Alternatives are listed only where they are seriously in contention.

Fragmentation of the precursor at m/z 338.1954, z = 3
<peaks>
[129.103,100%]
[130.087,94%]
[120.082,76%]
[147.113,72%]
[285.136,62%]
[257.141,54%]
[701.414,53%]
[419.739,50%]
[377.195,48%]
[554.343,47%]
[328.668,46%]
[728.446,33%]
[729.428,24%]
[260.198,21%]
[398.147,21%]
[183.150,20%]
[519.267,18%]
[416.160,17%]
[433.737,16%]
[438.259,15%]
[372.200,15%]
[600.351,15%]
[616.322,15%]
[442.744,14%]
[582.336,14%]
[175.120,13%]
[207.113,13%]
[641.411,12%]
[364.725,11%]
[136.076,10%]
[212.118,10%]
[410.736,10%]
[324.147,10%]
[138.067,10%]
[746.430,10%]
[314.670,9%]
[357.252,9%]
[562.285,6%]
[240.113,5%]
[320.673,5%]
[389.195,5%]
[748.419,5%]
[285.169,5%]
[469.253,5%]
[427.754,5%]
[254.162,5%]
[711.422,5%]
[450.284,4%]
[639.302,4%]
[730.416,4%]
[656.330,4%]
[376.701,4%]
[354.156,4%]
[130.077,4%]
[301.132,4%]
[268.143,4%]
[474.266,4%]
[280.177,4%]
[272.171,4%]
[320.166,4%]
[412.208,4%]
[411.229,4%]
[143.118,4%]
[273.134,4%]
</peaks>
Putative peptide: HFSQRPIK
Chance of being right: 99%
Precursor error: +2.9 ppm | Intensity explained: 61%
Annotated peaks: 147.113 = y1, 260.198 = y2, 357.252 = y3, 641.411 = y5, 728.446 = y6, 364.725 = y6^2+, 438.259 = y7^2+, 285.136 = b2, 656.330 = b5, 328.668 = b5^2+, 377.195 = b6^2+, 433.737 = b7^2+, 129.103 = y1-H2O, 130.087 = y1-NH3, 711.422 = y6-NH3, 354.156 = b3-H2O, 639.302 = b5-NH3, 257.141 = a2, 254.162 = int(RP), 285.169 = int(QR), 372.200 = int(SQR), 469.253 = int(SQRP), 519.267 = int(FSQR), 120.082 = imm(F)

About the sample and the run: The analysed material came from Arabidopsis thaliana. Sample conditions: strain: Col-0; genotype: wild type; material: seedlings (cotyledons); treatment: none (no lincomycin); time: 6 days after sowing; extract: soluble protein fraction. Digested with trypsin. The data come from Q Exactive.